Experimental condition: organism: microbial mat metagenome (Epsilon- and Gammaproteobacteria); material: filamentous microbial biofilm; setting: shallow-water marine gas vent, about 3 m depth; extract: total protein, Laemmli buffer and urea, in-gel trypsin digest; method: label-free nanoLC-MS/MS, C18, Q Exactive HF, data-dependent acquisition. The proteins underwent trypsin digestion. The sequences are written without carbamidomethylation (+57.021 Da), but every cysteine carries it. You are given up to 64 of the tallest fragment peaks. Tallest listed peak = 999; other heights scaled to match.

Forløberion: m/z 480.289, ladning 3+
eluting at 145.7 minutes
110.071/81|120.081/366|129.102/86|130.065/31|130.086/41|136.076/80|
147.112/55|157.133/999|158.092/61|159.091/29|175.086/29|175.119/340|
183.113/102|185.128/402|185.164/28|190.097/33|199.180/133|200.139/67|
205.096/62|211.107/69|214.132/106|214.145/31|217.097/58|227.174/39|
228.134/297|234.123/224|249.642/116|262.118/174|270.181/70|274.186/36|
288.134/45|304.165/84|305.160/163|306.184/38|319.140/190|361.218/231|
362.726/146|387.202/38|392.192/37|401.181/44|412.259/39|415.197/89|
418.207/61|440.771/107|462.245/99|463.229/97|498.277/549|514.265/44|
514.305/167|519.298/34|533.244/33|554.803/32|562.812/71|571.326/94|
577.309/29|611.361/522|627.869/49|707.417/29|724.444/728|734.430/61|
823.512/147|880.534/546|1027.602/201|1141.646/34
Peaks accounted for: 157.133 = a2, 880.534 = y7, 185.128 = b2, 120.081 = Imm-F, 175.119 = y1, 262.118 = GFG internal, 199.180 = LI-28 internal, 440.771 = y7^2+, 214.132 = GR internal, 571.326 = y10^2+, 562.812 = y10-17^2+, 205.096 = GF internal, 158.092 = y1-17, 627.869 = y11^2+, 227.174 = LI internal, 1141.646 = y10
Best candidate: ALIGFGRLPEPLR
Estimated confidence: 0.99
PTMs: none; Matched intensity: 39%; Order not shown by the fragments: A1-L2, G4-G6, R7-L12